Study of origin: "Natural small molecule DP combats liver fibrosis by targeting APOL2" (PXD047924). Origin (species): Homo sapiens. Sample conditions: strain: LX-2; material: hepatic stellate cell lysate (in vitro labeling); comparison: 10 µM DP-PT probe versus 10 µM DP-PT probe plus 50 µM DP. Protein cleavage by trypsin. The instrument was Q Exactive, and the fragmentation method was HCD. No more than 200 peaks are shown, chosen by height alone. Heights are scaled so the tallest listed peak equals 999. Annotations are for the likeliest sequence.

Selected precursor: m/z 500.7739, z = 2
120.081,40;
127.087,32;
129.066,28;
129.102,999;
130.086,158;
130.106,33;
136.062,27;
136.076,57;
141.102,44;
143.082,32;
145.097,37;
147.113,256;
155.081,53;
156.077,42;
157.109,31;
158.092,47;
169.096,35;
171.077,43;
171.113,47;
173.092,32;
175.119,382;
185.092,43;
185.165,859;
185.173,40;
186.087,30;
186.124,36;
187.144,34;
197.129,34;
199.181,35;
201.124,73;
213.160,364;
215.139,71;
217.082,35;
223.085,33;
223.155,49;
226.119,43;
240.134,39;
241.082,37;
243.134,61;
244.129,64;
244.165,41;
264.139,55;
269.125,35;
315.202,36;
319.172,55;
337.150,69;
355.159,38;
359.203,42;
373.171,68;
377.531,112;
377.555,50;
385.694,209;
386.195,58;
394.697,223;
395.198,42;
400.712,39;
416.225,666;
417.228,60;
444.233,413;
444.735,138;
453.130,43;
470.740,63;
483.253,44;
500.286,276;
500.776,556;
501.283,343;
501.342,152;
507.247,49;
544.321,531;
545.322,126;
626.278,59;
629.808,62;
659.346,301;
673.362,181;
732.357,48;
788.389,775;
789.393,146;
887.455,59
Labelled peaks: y1 +R (175.119), y3 +GS (319.172), y4 +P (416.225), y5 +K (544.321), y6 +D (659.346), y7 +E (788.389), y7++ (394.697), y8 +V (887.455), y8++ (444.233), b2 +LV (213.160), y1-H2O (157.109), y1-NH3 (158.092), y7-H2O++ (385.694), a2 (185.165), parent++ (500.776), int(PG-CO) (127.087), int(PG) (155.081), int(DK) (244.129), int(EDK-H2O) (355.159), int(EDK) (373.171), y7-H2O++ isotope (386.195), y7++ isotope (395.198), y4 isotope (417.228), y8++ isotope (444.735), y5 isotope (545.322), y7 isotope (789.393)
Best hit: LVEDKPGSR [99%]
Mods: none
Elemental formula: C42H73N13O15
Calculated mass: 999.5349 Da
Precursor mass error: -1.7 ppm
Matched intensity: 59%
Cleavages seen: 7 of 8
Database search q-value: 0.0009